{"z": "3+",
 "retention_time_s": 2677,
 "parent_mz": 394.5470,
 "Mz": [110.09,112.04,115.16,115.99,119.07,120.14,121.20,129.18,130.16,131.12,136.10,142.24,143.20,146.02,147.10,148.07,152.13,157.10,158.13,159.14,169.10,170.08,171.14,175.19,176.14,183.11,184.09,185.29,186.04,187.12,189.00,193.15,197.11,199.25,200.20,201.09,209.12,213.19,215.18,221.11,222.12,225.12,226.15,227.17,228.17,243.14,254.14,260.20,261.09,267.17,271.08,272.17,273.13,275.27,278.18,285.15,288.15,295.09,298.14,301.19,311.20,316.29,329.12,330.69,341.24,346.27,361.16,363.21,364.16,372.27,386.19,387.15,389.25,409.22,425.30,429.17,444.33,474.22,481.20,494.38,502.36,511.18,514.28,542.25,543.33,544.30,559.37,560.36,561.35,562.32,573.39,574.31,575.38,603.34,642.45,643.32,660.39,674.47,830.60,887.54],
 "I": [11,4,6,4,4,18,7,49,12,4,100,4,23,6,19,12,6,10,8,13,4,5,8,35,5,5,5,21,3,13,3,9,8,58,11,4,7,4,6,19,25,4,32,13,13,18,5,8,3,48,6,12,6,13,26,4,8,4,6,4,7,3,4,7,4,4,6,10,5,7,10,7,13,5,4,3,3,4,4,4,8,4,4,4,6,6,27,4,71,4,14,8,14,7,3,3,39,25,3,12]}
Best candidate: MYGGLTGLNKK, very strong
Modified residues: none | Precursor mass error: -7.0 ppm | Share of listed intensity explained: 32% | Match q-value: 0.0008 | Protein match: phosphoglycerate mutase (2,3-diphosphoglycerate-dependent) (AB1Y20_011002, A0AB34IMS7) | Location: 127-137 | Organism: Prymnesium parvum | Observed mass: 1180.619 Da
Matched peaks:
147.10 → y1 +K
275.27 → y2 +K
389.25 → y3 +N
502.36 → y4 +L
559.37 → y5 +G
660.39 → y6 +T
330.69 → y6(2+)
221.11 → y6(3+)
830.60 → y8 +GL
887.54 → y9 +G
444.33 → y9(2+)
295.09 → b2 +MY
409.22 → b4 +GG
129.18 → y1-H2O
372.27 → y3-NH3
267.17 → a2
136.10 → Y immonium
560.36 → y5 isotope

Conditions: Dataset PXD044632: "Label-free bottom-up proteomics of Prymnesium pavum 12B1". This sample is of Prymnesium parvum origin. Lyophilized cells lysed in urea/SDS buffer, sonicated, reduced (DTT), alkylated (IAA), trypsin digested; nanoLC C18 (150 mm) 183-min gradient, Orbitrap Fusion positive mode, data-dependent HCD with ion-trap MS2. Sample conditions: strain: 12B1; material: lyophilized cell pellet; extract: tryptic peptides (urea/SDS lysate). Proteolytic enzyme: trypsin. The peptide ions were fragmented by HCD; the mass spectrometer was Orbitrap Fusion. Low-resolution MS/MS; allow 0.5 m/z on fragment masses.